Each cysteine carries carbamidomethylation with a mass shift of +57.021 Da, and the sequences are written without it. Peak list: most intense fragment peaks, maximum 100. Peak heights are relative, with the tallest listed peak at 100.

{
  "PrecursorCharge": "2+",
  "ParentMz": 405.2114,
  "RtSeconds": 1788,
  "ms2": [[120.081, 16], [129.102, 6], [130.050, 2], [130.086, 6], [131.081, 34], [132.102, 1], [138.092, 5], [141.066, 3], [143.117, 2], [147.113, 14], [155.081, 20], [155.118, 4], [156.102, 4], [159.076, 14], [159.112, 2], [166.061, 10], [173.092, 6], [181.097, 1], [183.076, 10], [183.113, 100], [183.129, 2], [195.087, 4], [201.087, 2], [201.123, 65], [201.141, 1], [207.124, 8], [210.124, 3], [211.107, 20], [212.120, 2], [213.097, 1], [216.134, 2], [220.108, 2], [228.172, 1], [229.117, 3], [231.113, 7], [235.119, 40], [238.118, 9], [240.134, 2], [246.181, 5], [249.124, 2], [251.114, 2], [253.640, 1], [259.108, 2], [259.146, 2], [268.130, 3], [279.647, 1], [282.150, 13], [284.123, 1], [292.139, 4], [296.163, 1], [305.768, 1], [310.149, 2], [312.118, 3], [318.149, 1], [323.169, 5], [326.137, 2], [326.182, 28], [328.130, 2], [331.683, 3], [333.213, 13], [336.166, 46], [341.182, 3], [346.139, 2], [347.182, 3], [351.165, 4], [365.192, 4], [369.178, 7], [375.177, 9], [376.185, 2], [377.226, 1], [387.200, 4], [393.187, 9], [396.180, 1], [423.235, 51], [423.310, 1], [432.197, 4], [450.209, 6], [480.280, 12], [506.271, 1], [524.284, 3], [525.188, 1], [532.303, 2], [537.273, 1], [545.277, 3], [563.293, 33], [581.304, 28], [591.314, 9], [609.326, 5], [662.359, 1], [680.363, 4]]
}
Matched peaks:
201.123  a2
423.235  y4
336.166  internal-TPH
563.293  y6-H2O
326.182  y3
581.304  y6
211.107  b2-H2O
282.150  y6-H2O 2+
393.187  internal-GTPH
369.178  b4-H2O
292.139  internal-PHG
680.363  y7
268.130  b3-H2O
331.683  y7-H2O 2+
524.284  y5
229.117  b2
212.120  y4 2+
662.359  y7-H2O
506.271  y5-H2O
253.640  y5-H2O 2+
132.102  y1
Leading candidate: EVGTPHGI (prob. 99%)
Precursor error: +0.4 ppm
Protein match: Hemopexin (HPX, P02790)
Protein positions: 348-355
Organism: Homo sapiens
Measured neutral mass: 808.408 Da
Cleavage: one end was not made by the enzyme
Order not fixed by the main ion series: H6-G7

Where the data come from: Organism: Homo sapiens. Protease for the digest: trypsin. The measurements used LTQ Orbitrap Elite as the mass spectrometer and HCD for fragmentation.